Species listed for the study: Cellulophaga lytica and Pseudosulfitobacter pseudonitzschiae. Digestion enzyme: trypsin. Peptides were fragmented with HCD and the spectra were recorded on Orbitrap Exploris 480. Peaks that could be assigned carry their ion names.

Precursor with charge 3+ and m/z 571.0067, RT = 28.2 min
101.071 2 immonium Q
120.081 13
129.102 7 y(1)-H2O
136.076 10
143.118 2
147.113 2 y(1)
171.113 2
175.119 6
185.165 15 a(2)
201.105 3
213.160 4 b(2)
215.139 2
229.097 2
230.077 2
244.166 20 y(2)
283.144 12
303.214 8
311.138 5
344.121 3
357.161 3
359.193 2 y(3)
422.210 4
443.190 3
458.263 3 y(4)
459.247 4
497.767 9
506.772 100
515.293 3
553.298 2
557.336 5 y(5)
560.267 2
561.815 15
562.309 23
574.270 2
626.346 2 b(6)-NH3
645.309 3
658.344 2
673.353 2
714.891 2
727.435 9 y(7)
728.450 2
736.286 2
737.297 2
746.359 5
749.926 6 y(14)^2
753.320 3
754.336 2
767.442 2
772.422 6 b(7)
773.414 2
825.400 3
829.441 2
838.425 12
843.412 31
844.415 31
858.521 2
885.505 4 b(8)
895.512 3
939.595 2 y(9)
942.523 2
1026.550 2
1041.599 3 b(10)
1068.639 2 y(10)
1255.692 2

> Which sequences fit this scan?
VISSQKELVGIVVDPK - confident, 99%

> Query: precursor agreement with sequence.
The expected m/z is 571.0049, making the error +3.2 ppm.

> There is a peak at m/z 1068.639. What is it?
Assignment for m/z 1068.639: y(10), i.e. the last 10 residues (ELVGIVVDPK), charge 1+.